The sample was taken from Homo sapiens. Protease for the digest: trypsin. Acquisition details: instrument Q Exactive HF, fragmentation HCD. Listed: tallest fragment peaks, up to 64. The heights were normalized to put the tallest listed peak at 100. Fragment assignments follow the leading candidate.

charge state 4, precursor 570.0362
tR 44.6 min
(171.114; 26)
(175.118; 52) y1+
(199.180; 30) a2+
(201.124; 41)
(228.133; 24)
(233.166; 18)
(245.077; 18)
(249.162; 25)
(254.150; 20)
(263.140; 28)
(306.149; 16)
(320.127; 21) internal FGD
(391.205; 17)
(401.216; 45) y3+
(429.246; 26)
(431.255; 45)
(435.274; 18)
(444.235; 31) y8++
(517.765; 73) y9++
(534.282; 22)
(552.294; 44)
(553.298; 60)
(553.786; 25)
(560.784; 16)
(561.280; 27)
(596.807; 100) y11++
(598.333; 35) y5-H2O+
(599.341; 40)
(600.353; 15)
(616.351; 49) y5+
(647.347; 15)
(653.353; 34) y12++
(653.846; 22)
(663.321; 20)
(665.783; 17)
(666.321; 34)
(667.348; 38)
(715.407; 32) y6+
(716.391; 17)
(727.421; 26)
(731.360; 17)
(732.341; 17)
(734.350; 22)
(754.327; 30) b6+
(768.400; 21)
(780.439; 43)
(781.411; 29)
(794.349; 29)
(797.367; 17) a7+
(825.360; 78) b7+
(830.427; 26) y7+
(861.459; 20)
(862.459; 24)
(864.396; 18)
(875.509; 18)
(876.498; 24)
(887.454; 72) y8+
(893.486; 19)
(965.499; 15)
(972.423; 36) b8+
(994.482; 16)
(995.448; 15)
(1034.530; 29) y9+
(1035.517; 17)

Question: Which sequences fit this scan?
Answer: ILHDDC[+57.0215]AFLSAFGDVSKPER - 0.99

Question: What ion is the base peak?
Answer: What appears at m/z 596.807 is y11++, namely the last 11 residues (SAFGDVSKPER), charge 2+.

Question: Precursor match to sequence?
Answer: +11.5 ppm, based on a calculated m/z of 570.0297.